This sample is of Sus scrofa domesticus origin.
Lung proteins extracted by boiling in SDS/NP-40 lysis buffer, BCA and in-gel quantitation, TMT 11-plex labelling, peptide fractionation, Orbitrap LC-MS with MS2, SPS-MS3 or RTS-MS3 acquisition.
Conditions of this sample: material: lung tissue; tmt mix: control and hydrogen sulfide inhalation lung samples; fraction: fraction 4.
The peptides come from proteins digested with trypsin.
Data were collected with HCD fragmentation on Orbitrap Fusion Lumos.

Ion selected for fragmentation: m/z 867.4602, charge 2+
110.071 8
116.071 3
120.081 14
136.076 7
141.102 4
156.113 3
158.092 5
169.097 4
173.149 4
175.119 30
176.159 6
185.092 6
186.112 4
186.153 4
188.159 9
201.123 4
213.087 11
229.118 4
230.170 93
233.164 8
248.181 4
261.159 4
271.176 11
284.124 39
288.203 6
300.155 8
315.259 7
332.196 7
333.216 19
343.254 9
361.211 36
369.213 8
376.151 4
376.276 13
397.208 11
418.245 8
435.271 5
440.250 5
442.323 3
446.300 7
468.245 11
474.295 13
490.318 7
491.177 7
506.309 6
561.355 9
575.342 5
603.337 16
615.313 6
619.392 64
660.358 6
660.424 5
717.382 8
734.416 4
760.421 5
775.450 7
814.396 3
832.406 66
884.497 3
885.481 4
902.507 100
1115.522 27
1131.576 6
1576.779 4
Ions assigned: y1+ (175.12) | y2+ (288.20) | y3+ (435.27) | y4+ (506.31) | y5+ (619.39) | y6+ (734.42) | y8+ (902.51) | y11+ (1131.58) | b1+ (361.21) | b2+ (474.30) | b3+ (603.34) | b4+ (660.36) | b5+ (717.38) | b6+ (832.41) | b9+ (1115.52) | y1-NH3+ (158.09) | y2-NH3+ (271.18) | y3-NH3+ (418.25) | y8-H2O+ (884.50) | y8-NH3+ (885.48) | b6-H2O+ (814.40) | a1+ (333.22) | a2+ (446.30) | a3+ (575.34) | int(PA-CO) (141.10) | int(PA) (169.10) | int(DP-CO) (185.09) | int(DL-CO) (201.12) | int(DP) (213.09) | int(DL) (229.12) | int(FL-CO) (233.16) | int(FL) (261.16) | int(DPA) (284.12) | int(LEG) (300.16) | int(LAF) (332.20) | int(PADL) (397.21) | int(PADLA) (468.25) | int(PADLAF) (615.31) | imm. F (120.08) | tag ion (230.17)
Assignment: (+229.16)-MLEGGDPADLAFLR
Match confidence: very high
Lower-ranked matches: none close
Theoretical neutral mass: 1732.9021 Da | Mass error: +2.2 ppm | Intensity explained: 83% | Peptide ends: one end was not made by the enzyme | Stretches of unproven order: P7-A8